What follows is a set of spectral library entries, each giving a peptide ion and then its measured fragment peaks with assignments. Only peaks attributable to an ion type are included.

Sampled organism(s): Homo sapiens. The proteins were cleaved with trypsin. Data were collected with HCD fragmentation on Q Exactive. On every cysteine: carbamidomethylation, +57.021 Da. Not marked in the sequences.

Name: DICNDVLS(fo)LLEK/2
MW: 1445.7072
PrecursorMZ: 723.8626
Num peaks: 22
102.05 7 immonium E
129.10 17 y1-H2O
130.09 10 y1-NH3
133.04 40 immonium C(cam)
147.11 17 y1
201.12 100 a2
215.14 28 internal LE-CO
229.12 15 b2
243.13 9 internal LE
258.14 11 y2-H2O
275.08 12 internal CN
276.15 10 y2
329.14 6 internal NDV
389.24 10 y3
390.11 21 internal CND
502.32 6 y4
617.35 14 y5
730.43 22 y6
829.50 12 y7
944.52 13 y8
1058.57 12 y9
1218.61 10 y10
Confidence in the match: 0.90

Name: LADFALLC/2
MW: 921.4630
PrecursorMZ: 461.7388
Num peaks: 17
86.10 58 immonium L/I
120.08 12 immonium F
133.04 20 immonium C(cam)
157.13 7 a2
179.05 100 y1
185.13 10 b2
199.18 5 internal LL-CO
219.11 9 internal FA
227.17 6 internal LL
263.10 6 internal DF
292.13 12 y2
300.15 10 b3
332.20 7 internal FAL
334.14 22 internal ADF
405.18 8 internal ADFA
447.22 9 b4
518.26 9 b5
Confidence in the match: 0.99